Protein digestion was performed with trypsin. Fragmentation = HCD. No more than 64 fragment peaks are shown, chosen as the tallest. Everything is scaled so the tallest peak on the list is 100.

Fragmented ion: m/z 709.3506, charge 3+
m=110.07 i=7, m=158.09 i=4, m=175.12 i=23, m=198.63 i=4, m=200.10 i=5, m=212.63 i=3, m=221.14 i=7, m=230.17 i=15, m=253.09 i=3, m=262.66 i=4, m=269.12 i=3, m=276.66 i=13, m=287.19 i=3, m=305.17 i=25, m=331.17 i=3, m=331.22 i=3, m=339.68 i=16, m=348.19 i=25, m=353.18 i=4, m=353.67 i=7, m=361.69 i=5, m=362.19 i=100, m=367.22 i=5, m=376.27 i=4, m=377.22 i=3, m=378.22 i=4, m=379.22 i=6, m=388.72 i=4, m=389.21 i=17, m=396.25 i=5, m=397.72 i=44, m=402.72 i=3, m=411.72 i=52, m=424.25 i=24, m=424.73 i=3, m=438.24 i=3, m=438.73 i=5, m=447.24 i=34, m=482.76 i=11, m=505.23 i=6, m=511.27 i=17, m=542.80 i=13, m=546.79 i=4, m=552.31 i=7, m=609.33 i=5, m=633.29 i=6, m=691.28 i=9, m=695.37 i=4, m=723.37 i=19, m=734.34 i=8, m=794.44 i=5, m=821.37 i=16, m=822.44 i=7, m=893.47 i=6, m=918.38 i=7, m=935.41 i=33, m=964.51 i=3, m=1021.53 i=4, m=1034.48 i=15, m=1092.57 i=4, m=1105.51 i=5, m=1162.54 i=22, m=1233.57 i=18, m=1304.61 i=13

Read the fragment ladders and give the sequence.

The precursor at m/z 709.3506, charge 3+, has a neutral mass of 2125.030 Da.

The y ions, taken from the C-terminus, build up from water plus a proton (19.018):
y1 175.12: +156.10 = R
y? 505.23: +330.11 = a gap, not read here
y? 633.29: +128.06 = Q
y? 734.34: +101.05 = T
y? 821.37: +87.03 = S
y? 935.41: +114.04 = N
y? 1034.48: +99.07 = V
y? 1105.51: +71.03 = A
y? 1162.54: +57.03 = G
y? 1233.57: +71.03 = A
y? 1304.61: +71.04 = A
Last y ion to whole peptide (MH+): 821.43 = a gap, not read here

b ladder (N-terminus first), start = proton (1.007):
b1 287.19: +286.18 = G with the terminal +229.16
b2 424.25: +137.06 = H
b3 552.31: +128.06 = Q
b4 609.33: +57.02 = G
b5 723.37: +114.04 = N
b6 822.44: +99.07 = V
b7 893.47: +71.03 = A
b8 964.51: +71.04 = A
b9 1021.53: +57.02 = G
b10 1092.57: +71.04 = A

Partial sequence: [+229.1629]-GHQGNVAAGAVNSTQ<gap 330.11>R.

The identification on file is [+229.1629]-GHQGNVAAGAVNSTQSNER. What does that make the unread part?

Gap 330.11 -> SNE (330.118)
The whole peptide comes to 2125.046 Da, against 2125.030 measured.

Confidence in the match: almost certain
Fragment assignments:
110.07	imm(H)
158.09	y1-NH3
175.12	y1
200.10	int(AAG)
212.63	b2++
230.17	intact tag
276.66	b3++
287.19	b1
305.17	b4++
353.18	b5-H2O++
353.67	b5-NH3++
362.19	b5++
396.25	a2
402.72	b6-H2O++
411.72	b6++
424.25	b2
438.24	b7-H2O++
438.73	b7-NH3++
447.24	b7++
482.76	b8++
505.23	y4
511.27	b9++
546.79	b10++
552.31	b3
609.33	b4
633.29	y5
695.37	a5
723.37	b5
734.34	y6
794.44	a6
821.37	y7
822.44	b6
893.47	b7
918.38	y8-NH3
935.41	y8
964.51	b8
1021.53	b9
1034.48	y9
1092.57	b10
1105.51	y10
1162.54	y11
1233.57	y12
1304.61	y13